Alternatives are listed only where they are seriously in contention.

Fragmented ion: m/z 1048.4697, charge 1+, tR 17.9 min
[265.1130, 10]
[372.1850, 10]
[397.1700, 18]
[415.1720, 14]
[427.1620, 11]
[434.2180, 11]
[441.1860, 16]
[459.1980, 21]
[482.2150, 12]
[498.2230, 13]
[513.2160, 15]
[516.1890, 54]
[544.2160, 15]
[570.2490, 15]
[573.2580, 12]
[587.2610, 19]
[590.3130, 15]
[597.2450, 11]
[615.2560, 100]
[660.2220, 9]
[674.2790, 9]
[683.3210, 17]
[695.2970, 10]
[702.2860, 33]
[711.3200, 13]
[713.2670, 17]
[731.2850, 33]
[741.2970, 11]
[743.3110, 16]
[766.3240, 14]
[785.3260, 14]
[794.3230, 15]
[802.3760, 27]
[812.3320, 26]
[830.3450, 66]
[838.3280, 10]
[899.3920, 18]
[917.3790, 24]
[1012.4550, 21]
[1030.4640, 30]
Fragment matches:
| m/z | ion |
|---|---|
| 434.2180 | y5 |
| 590.3130 | y7 |
| 516.1890 | b5 |
| 615.2560 | b6 |
| 702.2860 | b7 |
| 830.3450 | b9 |
| 917.3790 | b10 |
| 597.2450 | b6-H2O |
| 741.2970 | b8-H2O |
| 812.3320 | b9-H2O |
| 587.2610 | a6 |
| 1030.4640 | precursor-H2O |
| 415.1720 | EEGV internal |
Top candidate: AEEEGVSGASL, 99%
Chemical formula: C42H69N11O20 | Calculated monoisotopic mass: 1047.4720 Da | Precursor mass error: -9.2 ppm | Bonds covered: 6 of 10 | Neutral mass: 1047.462 Da

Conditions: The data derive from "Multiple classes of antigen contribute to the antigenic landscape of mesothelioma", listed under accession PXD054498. Sample source (organism): Homo sapiens. Prep note: protease digestion skipped. Analysis was carried out on Bruker Daltonics timsTOF series.